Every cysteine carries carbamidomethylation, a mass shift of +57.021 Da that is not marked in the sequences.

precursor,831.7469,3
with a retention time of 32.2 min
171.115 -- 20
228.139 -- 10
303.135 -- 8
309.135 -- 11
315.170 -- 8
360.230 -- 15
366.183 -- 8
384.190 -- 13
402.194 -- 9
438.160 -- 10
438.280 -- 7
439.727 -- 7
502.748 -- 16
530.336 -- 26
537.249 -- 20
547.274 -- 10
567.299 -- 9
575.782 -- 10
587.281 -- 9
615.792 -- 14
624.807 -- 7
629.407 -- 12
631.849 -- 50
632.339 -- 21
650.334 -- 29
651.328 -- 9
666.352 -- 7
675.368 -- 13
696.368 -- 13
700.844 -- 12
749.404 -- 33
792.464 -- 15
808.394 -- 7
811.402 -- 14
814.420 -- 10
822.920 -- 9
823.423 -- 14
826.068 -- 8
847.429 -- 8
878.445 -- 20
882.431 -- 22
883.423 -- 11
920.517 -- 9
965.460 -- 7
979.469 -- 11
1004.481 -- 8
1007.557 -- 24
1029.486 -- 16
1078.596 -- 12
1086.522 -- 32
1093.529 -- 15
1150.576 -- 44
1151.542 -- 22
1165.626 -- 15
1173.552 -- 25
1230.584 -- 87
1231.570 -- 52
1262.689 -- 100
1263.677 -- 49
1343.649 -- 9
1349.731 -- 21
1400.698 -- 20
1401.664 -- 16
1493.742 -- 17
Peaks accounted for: -
Suggested sequence: no confident match
Observed mass: 2492.219 Da

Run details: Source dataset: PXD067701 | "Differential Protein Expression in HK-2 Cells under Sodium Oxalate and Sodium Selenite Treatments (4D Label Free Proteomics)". Species of origin: Homo sapiens. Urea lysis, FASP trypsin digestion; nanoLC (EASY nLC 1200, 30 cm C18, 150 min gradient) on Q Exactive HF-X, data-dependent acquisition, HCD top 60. Conditions of this sample: strain: HK-2; material: cells. Enzyme used for proteolysis: trypsin. Fragmentation | HCD.